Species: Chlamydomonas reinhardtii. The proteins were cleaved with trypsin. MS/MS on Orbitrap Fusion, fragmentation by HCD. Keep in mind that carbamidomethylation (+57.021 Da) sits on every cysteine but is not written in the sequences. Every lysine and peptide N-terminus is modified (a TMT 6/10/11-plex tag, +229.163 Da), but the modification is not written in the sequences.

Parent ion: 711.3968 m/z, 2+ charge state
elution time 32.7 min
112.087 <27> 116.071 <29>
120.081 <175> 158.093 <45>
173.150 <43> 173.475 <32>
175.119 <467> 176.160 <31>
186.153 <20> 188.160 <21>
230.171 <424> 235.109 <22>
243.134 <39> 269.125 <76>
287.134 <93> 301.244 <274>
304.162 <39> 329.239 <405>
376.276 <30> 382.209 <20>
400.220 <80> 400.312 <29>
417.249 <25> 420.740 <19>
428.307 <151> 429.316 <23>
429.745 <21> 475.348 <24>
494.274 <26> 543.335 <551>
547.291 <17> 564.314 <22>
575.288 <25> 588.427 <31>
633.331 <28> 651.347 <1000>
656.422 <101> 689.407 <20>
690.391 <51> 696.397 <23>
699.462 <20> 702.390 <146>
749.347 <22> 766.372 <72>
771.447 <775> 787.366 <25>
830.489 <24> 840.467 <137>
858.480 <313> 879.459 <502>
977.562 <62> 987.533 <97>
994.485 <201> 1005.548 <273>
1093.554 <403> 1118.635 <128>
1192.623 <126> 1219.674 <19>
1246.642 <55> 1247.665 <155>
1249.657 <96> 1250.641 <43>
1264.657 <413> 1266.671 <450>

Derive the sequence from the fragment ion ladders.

In neutral form, the 2+ precursor at m/z 711.3968 has a mass of 1420.779 Da.

Stepping through the y ions from the C-terminus, beginning from water plus a proton (19.018):
y1 175.119: +156.101 = R
y2 304.162: +129.043 = E
y3 417.249: +113.087 = L/I
y4 564.314: +147.065 = F
y5 651.347: +87.033 = S
y6 766.372: +115.025 = D
y7 879.459: +113.087 = L/I
y8 994.485: +115.026 = D
y9 1093.554: +99.069 = V
What remains between the final y ion and the whole peptide (MH+)? 328.23 = V with the terminal +229.16

For the b series, read from the N-terminus and start from a proton (1.007):
b1 329.239: +328.232 = V with the terminal +229.16
b2 428.307: +99.068 = V
b3 543.335: +115.028 = D
b4 656.422: +113.087 = L/I
b5 771.447: +115.025 = D
b6 858.480: +87.033 = S
b7 1005.548: +147.068 = F
b8 1118.635: +113.087 = L/I
b9 1247.665: +129.030 = E
From the last b ion up to MH+ less water: 156.11 = R

So the match is VVDLDSFLER, and its mass works out to 1420.776 Da. The masses do not tell L from I, so that choice is not read from the ladders.

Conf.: near certain
Fragment ions:
immonium R-NH3	112.087
immonium F	120.081
y1-NH3+	158.093
y1+	175.119
tag ion	230.171
int SF	235.109
int LE	243.134
y2-NH3+	287.134
a1+	301.244
y2+	304.162
b1+	329.239
y3-NH3+	400.220
a2+	400.312
y3+	417.249
b2+	428.307
b3+	543.335
y4+	564.314
y5-H2O+	633.331
y5+	651.347
b4+	656.422
precursor-H2O++	702.390
y6-NH3+	749.347
y6+	766.372
b5+	771.447
a6+	830.489
b6-H2O+	840.467
b6+	858.480
y7+	879.459
b7-H2O+	987.533
y8+	994.485
b7+	1005.548
y9+	1093.554
b8+	1118.635
a9+	1219.674
b9+	1247.665